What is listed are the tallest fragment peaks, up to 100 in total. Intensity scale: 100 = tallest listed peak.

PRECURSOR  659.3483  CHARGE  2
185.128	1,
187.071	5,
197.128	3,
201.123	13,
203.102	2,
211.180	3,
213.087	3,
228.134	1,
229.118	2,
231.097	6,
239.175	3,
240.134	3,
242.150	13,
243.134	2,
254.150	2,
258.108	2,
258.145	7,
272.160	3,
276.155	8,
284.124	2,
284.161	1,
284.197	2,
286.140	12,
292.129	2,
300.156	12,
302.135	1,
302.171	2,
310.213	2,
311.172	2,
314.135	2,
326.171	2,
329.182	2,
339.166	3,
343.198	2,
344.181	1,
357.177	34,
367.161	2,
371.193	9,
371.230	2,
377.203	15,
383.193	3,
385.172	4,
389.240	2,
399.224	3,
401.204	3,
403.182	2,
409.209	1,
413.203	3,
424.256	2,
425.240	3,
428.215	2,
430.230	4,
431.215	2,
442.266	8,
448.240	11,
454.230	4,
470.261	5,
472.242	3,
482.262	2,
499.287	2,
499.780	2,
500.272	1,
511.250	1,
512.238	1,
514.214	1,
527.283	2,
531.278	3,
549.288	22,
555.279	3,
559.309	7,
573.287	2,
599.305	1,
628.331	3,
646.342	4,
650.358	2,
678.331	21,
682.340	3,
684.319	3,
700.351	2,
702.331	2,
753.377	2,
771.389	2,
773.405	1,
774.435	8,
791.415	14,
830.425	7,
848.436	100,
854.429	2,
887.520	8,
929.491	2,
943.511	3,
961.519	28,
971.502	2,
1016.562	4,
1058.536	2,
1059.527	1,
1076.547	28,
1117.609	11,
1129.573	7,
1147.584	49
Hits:
1) AVADIGLETATEK: confident, 99%
Elemental formula: C56H96N14O22
Theoretical neutral mass: 1316.6824 Da
Error: -0.2 ppm
Matched intensity: 75%
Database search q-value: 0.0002
Source protein: Transporter (CT0395, Q8KFD2)
Organism: Chlorobaculum tepidum
Peaks accounted for:
ion	m/z
int. AD	187.071
int. DI-CO	201.123
int. ET-CO	203.102
int. ET-H2O	213.087
int. DI	229.118
int. ET	231.097
b3+	242.150
int. LE	243.134
y2-H2O+	258.145
y2+	276.155
int. ETA-H2O	284.124
int. IGL	284.197
int. VAD	286.140
int. ADI	300.156
int. ETA	302.135
int. LET-H2O	326.171
a4+	329.182
b4-H2O+	339.166
int. LET	344.181
b4+	357.177
y3+	377.203
int. VADI	399.224
int. GLET	401.204
int. ETAT	403.182
y4-H2O+	430.230
y4-NH3+	431.215
a5+	442.266
y4+	448.240
b5+	470.261
a6+	499.287
b6+	527.283
y5-H2O+	531.278
y5+	549.288
y6+	678.331
y7-H2O+	773.405
y7+	791.415
y8-H2O+	830.425
y8+	848.436
y9-H2O+	943.511
y9+	961.519
y10-H2O+	1058.536
y10-NH3+	1059.527
y10+	1076.547
y11-H2O+	1129.573
y11+	1147.584

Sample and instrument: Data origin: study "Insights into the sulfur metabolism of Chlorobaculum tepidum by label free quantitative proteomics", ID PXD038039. The sample material stems from Chlorobaculum tepidum TLS. Conditions of this sample: material: extracellular sulfur globules; time: 40 hours post incubation. The protein sample was treated with trypsin for digestion. Tandem mass spectra were obtained by HCD.